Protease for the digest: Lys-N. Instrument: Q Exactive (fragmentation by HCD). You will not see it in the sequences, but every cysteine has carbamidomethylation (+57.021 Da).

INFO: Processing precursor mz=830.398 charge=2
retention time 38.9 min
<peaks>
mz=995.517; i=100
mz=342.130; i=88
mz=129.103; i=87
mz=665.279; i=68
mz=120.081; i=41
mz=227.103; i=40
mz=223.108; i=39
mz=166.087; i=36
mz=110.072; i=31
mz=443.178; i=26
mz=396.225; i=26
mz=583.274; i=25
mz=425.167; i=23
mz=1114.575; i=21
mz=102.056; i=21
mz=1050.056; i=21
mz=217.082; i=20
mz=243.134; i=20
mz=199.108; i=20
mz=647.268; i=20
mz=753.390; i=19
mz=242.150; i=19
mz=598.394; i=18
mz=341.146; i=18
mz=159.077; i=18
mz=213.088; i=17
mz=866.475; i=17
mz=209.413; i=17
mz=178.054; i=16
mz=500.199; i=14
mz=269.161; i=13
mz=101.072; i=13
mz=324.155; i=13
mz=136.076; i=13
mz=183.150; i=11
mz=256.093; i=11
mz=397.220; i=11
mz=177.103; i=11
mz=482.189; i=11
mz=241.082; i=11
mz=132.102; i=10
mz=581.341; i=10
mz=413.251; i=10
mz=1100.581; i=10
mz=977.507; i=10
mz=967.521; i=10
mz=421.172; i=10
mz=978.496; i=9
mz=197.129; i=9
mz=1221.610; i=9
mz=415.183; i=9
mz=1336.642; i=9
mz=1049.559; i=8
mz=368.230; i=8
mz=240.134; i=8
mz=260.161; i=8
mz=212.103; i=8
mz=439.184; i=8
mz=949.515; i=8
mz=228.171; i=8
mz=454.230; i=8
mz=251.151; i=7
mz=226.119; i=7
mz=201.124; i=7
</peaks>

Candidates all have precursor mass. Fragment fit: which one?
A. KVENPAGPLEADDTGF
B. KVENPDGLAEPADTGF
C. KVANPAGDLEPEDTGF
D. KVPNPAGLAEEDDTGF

C: KVANPAGDLEPEDTGF.

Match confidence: 99%
Fragment matches:
995.517	b10
342.130	internal-PED
665.279	y6
120.081	immonium F
223.108	y2
166.087	y1
443.178	internal-PEDT
396.225	b4-NH3
583.274	internal-PAGDLE
102.056	immonium E
647.268	y6-H2O
753.390	b8
341.146	internal-PAGD
866.475	b9
500.199	internal-PEDTG
324.155	y3
581.341	b6
413.251	b4
977.507	b10-H2O
967.521	a10
421.172	y4-H2O
978.496	b10-NH3
1221.610	b12
415.183	internal-GDLE
1336.642	b13
439.184	y4
228.171	b2
454.230	internal-PAGDL
226.119	internal-PAG